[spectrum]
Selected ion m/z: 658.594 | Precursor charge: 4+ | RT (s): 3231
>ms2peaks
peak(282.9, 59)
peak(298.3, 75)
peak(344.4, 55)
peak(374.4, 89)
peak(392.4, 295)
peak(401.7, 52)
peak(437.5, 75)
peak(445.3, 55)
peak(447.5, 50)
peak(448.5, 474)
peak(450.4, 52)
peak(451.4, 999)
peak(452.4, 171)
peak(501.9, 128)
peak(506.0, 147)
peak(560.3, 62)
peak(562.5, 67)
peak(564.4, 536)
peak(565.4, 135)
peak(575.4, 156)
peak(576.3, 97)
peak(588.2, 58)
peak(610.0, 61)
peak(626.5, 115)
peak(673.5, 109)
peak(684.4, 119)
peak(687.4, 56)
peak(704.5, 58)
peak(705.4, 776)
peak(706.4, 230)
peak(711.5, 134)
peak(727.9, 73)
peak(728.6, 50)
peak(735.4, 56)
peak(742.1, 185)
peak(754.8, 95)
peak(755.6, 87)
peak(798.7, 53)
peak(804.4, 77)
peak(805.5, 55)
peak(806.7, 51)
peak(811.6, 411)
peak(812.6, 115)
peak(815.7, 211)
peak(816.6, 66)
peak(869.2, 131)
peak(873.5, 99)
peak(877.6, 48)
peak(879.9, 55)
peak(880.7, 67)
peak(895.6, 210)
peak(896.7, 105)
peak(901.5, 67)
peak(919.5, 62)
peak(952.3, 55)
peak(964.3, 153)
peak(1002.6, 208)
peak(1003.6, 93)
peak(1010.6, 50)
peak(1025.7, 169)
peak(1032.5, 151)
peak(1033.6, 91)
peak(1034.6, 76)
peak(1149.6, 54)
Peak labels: y1 = 451.4, b4 = 705.4, y2 = 564.4, y5²⁺ = 448.5, b12²⁺ = 811.6, b1 = 392.4, b4 isotope = 706.4, y11²⁺ = 815.7, y5 = 895.6, b7 = 1002.6, y10²⁺ = 742.1, y1 isotope = 452.4, b16-H2O²⁺ = 1025.7, b8²⁺ = 575.4, y14²⁺ = 964.3, y6²⁺ = 506.0, y2 isotope = 565.4, y3 = 711.5, b13²⁺ = 869.2, b7²⁺ = 501.9, y8²⁺ = 626.5, y5 isotope = 896.7, b6 = 873.5, b11²⁺ = 754.8, b7 isotope = 1003.6, y7²⁺ = 562.5, y2²⁺ = 282.9, b4-H2O = 687.4, y12²⁺ = 879.9, b8 = 1149.6, y4 = 798.7, y6 = 1010.6, y5-H2O = 877.6
Possible sequences:
#1 [iTRAQ8plex]-SPSEPAEFC[Carbamidomethyl]AQLDPSFIK[iTRAQ8plex], probability 99%
PTMs: an iTRAQ 8-plex tag on the N-terminus, carbamidomethylation on C9 and an iTRAQ 8-plex tag on K18
Theoretical neutral mass: 2630.3512 Da
Bonds covered: 13 of 17
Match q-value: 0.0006
Source protein: 3-mercaptopyruvate sulfurtransferase (Mpst, P97532)
Neutral mass: 2630.347 Da

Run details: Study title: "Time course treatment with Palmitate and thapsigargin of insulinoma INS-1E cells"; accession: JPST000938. The biological source of the sample is Rattus rattus. Recorded for this sample: material: INS-1E insulinoma cells; strain: INS-1E. The protein sample was treated with trypsin for digestion. Measured on LTQ Orbitrap Velos (CID). Low-resolution MS/MS; allow 0.5 m/z on fragment masses.